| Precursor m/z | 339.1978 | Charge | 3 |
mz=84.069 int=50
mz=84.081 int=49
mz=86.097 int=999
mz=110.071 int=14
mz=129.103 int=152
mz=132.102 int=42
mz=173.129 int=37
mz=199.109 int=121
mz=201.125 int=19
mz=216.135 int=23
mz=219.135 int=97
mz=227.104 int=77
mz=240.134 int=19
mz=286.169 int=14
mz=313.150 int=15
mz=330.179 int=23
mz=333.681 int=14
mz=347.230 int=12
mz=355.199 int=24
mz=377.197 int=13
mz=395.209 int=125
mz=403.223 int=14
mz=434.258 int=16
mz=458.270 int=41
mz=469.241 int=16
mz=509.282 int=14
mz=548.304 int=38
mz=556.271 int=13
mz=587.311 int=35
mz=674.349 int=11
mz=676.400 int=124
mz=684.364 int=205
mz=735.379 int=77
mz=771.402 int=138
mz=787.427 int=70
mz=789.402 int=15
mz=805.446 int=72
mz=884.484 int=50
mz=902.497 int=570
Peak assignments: 132.102: y1, 219.135: y2, 347.230: y3, 434.258: y4, 548.304: y5, 676.400: y6, 805.446: y7, 403.223: y7++, 902.497: y8, 884.484: b8, 201.125: y2-H2O, 787.427: y7-H2O, 199.109: PE-CO internal, 216.135: SK internal, 227.104: PE internal, 330.179: KNS internal, 355.199: PEK internal, 458.270: KNSK internal, 469.241: PEKN internal, 556.271: PEKNS internal, 84.081: Imm-K-NH3, 86.097: Imm-L/I
Possible peptides:
1. IPEKNSKSL (confidence 0.99)
Modified residues: none | Bond coverage: 8 of 8 | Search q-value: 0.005 | From protein: Kinesin-like protein KIF13A (KIF13A, Q9H1H9) | Protein positions: 1685-1693 | Observed mass: 1014.572 Da | Order not shown by the fragments: none

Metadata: Species: Homo sapiens. Sample conditions: extract: MHC class I immunoprecipitated peptides. These peptides were analyzed without prior protease digestion. Spectrometer: orbitrap.